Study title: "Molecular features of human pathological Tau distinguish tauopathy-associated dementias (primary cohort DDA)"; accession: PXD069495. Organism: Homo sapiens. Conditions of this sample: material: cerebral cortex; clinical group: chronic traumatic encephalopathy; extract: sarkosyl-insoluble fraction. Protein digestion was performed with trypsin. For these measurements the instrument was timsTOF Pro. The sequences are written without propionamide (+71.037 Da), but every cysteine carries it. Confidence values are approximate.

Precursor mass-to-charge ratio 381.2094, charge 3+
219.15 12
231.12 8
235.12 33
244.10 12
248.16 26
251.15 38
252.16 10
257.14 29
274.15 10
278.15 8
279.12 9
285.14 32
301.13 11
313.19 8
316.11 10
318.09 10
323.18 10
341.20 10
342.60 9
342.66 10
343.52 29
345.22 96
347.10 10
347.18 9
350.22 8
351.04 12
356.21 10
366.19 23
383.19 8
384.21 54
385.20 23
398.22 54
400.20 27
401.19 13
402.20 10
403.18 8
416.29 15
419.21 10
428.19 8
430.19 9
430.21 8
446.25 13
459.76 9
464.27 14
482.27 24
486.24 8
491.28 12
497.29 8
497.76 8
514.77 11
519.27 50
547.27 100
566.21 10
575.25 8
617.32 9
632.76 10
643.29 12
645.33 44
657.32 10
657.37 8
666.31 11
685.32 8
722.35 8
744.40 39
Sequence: IHFVYHPTK, probability 99%
Modified residues: none
Explained intensity: 49%
Backbone bonds with an ion: 7 of 8
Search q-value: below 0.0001
Source protein: Rho GTPase-activating protein 35 (ARHGAP35, Q9NRY4)
Protein positions: 548-556
Organism: Homo sapiens
Precursor neutral mass: 1140.606 Da
Termini: one end was not made by the enzyme
What each peak is:
219.15 12 none
231.12 8 none
235.12 33 none
244.10 12 none
248.16 26 y2
251.15 38 b2
252.16 10 none
257.14 29 none
274.15 10 none
278.15 8 none
279.12 9 none
285.14 32 none
301.13 11 none
313.19 8 none
316.11 10 none
318.09 10 none
323.18 10 y5++
341.20 10 none
342.60 9 none
342.66 10 none
343.52 29 y8+++
345.22 96 y3
347.10 10 none
347.18 9 none
350.22 8 none
351.04 12 none
356.21 10 none
366.19 23 none
383.19 8 none
384.21 54 int(HFV)
385.20 23 none
398.22 54 b3
400.20 27 int(VYH)
401.19 13 none
402.20 10 none
403.18 8 none
416.29 15 none
419.21 10 none
428.19 8 none
430.19 9 none
430.21 8 none
446.25 13 none
459.76 9 none
464.27 14 y4-H2O
482.27 24 y4
486.24 8 none
491.28 12 none
497.29 8 b4
497.76 8 none
514.77 11 y8++
519.27 50 none
547.27 100 int(HFVY)
566.21 10 none
575.25 8 none
617.32 9 none
632.76 10 none
643.29 12 none
645.33 44 y5
657.32 10 none
657.37 8 none
666.31 11 none
685.32 8 none
722.35 8 none
744.40 39 y6